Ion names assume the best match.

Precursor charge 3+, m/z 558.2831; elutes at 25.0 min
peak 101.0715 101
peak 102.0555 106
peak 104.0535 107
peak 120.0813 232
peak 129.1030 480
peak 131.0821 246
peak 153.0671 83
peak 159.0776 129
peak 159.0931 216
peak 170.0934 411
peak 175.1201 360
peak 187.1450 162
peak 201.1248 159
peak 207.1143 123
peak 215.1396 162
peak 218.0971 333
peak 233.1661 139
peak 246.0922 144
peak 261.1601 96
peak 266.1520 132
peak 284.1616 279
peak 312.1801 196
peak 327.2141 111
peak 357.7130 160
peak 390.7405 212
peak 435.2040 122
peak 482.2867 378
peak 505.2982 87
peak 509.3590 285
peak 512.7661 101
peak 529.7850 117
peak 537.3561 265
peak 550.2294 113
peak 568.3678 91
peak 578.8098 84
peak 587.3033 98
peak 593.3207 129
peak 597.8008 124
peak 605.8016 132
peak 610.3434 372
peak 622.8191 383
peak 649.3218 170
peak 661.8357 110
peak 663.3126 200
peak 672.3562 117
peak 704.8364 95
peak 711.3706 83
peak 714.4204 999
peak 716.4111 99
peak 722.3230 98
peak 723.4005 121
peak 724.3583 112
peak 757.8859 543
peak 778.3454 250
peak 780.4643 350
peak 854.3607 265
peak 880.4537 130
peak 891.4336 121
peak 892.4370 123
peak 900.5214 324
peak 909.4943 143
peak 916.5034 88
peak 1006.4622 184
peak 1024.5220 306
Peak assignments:
ion	m/z
imm. Q	101.0715
imm. E	102.0555
a2	131.0821
b2	159.0776
y1	175.1201
y8++	529.7850
y9++	587.3033
y10++	622.8191
y11++	672.3562
y13++	757.8859
Proposed peptide: SAGNVADEIEDLQRR 90%
Calculated monoisotopic mass: 1671.8176 Da
Precursor error: +5.9 ppm
Matched intensity: 17%
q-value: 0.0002
Organism: Acididesulfobacillus acetoxydans
Neutral mass: 1671.827 Da
Order not shown by the fragments: S1-A2, G3-N4, E8-R14
Probable second peptide in the scan: RLGPIKDLDLDMER (3+, m/z 557.64): b3 327.2141, y3 435.2040, b5 537.3561, y4 550.2294, y5 663.3126, y6 778.3454, y7 891.4336, y8 1006.4622

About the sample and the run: The sample was sourced from Acididesulfobacillus acetoxydans. The sample: strain: DSM 29876; material: cells; medium: anoxic basal medium with glycerol and yeast extract; time: mid-exponential phase; treatment: nitrate as electron acceptor (20 mM nitrate). The protease used was trypsin. Precursors were fragmented using HCD; instrument: Orbitrap Exploris 480.